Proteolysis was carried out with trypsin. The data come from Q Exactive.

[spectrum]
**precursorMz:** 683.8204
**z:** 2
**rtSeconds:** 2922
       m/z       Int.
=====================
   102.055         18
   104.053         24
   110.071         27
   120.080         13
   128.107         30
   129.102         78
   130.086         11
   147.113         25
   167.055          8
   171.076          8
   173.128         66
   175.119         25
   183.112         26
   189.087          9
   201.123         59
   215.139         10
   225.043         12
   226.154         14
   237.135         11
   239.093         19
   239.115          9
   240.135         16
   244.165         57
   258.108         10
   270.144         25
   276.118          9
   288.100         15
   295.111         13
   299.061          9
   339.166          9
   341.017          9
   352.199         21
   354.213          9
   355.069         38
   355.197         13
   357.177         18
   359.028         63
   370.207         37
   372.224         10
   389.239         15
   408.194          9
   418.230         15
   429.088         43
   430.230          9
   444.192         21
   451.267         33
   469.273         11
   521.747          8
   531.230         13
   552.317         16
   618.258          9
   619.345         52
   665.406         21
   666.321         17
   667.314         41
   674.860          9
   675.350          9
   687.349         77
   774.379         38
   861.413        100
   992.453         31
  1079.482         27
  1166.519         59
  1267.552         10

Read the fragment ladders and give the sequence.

The uncharged mass of the precursor at m/z 683.8204 (2+) is 1365.626 Da.

y ions: C-terminus first, starting mass water plus a proton (19.018):
y1 147.113: +128.095 = K
y2 244.165: +97.052 = P
y3 372.224: +128.059 = Q
y ion 687.349: +315.125 = a gap that may be E + W (this step gives no order)
y ion 774.379: +87.030 = S
y ion 861.413: +87.034 = S
y ion 992.453: +131.040 = M
y ion 1079.482: +87.029 = S
y ion 1166.519: +87.037 = S
From the last y ion to the whole peptide (MH+): 200.11 = a gap that may be L/I + S, or T + V (this step gives no order)

That gives [gap 200.11]SSMSS[gap 315.125]QPK; these steps do not settle the rest.

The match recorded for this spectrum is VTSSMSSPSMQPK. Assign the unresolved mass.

200.11 = VT (calculated 200.116)
315.125 = PSM (calculated 315.125)
Its calculated mass is 1365.627 Da, and the precursor gives 1365.626.

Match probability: 99%
Explained peaks:
147.113	y1
244.165	y2
372.224	y3
687.349	y6
774.379	y7
861.413	y8
992.453	y9
1079.482	y10
1166.519	y11
201.123	b2
129.102	y1-H2O
130.086	y1-NH3
226.154	y2-H2O
354.213	y3-H2O
355.197	y3-NH3
183.112	b2-H2O
270.144	b3-H2O
357.177	b4-H2O
173.128	a2
171.076	internal TS-H2O
189.087	internal TS
258.108	internal TSS-H2O
276.118	internal TSS
444.192	internal PSMQ
104.053	immonium M